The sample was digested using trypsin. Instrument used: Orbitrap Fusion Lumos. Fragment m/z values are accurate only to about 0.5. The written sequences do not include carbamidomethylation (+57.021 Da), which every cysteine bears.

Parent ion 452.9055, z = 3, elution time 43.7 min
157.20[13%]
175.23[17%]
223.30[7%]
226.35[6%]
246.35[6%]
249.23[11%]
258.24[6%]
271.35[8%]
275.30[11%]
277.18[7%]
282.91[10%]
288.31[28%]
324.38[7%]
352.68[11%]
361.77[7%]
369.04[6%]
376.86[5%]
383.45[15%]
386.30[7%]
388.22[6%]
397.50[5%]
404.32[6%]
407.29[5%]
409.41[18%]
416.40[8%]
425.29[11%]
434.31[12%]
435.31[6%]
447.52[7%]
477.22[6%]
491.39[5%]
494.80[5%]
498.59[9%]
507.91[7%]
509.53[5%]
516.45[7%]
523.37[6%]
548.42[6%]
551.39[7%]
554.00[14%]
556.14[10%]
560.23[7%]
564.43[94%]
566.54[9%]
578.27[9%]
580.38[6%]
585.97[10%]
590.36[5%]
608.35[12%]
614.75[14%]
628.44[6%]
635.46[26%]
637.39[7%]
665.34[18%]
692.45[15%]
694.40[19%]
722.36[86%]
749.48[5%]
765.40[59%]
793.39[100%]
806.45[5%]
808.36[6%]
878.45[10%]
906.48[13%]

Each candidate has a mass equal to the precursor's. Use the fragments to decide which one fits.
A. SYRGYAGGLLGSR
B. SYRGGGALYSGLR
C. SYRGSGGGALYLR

Answer: C, SYRGSGGGALYLR. Counting the matched b and y ions gives 6 for A, 7 for B and 20 for C.

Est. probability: 99%
Interpreted peaks: y_1 175.23, y_2 288.31, y_4 564.43, y_4²⁺ 282.91, y_5 635.46, y_6 692.45, y_7 749.48, y_8 806.45, y_11²⁺ 554.00, b_3 407.29, b_5 551.39, b_6 608.35, b_7 665.34, b_8 722.36, b_8²⁺ 361.77, b_9 793.39, b_10 906.48, y_1-H2O 157.20, y_3-NH3 434.31, b_6-H2O 590.36, b_8-H2O²⁺ 352.68